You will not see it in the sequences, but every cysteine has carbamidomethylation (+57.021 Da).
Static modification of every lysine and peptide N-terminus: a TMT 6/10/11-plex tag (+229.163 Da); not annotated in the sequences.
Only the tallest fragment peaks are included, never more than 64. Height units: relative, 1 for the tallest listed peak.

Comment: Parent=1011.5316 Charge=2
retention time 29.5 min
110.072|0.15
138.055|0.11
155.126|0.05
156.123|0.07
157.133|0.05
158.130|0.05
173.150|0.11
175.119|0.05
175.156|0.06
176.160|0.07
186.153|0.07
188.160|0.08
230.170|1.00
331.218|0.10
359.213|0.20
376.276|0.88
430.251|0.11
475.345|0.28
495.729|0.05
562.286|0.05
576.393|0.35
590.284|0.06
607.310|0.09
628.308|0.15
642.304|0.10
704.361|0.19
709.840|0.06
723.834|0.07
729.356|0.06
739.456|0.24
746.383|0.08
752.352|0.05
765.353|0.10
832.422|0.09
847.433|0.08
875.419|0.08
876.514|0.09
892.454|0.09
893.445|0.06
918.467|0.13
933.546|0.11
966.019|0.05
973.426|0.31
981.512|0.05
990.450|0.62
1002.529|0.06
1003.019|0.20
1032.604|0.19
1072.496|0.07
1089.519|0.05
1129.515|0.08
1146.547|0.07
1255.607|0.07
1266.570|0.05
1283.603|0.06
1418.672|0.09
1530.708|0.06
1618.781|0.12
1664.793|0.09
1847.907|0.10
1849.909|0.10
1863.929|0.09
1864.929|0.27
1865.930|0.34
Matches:
- EACREDVGHYTVK | firm
Modified residues: only the fixed ones
Molecular formula: C81[13C]8H142N22[15N]2O27S
Backbone bonds with an ion: 12 of 12
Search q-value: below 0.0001
From protein: Titin (Ttn, A2ASS6)
Protein positions: 23998-24010
Species: Mus musculus
Order not fixed by the main ion series: none
Assignments: 110.072 [immonium H] | 230.170 [cleaved tag] | 331.218 [a1] | 359.213 [b1] | 376.276 [y1] | 430.251 [b2] | 475.345 [y2] | 495.729 [b6^2] | 562.286 [a3] | 576.393 [y3] | 590.284 [b3] | 642.304 [b9^2] | 723.834 [b10^2] | 729.356 [b4-NH3] | 739.456 [y4] | 746.383 [b4] | 765.353 [b11-H2O^2] | 832.422 [y12^2] | 847.433 [a5] | 875.419 [b5] | 876.514 [y5] | 973.426 [b6-NH3] | 990.450 [b6] | 1002.529 [precursor-H2O^2] | 1003.019 [precursor-NH3^2] | 1032.604 [y7] | 1072.496 [b7-NH3] | 1089.519 [b7] | 1129.515 [b8-NH3] | 1146.547 [b8] | 1255.607 [a9] | 1266.570 [b9-NH3] | 1283.603 [b9]

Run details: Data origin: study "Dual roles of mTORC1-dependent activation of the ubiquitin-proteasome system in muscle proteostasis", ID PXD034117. Taxon: Mus musculus. Sample details: material: skeletal muscle. Digested with trypsin. Data were collected on Q Exactive HF.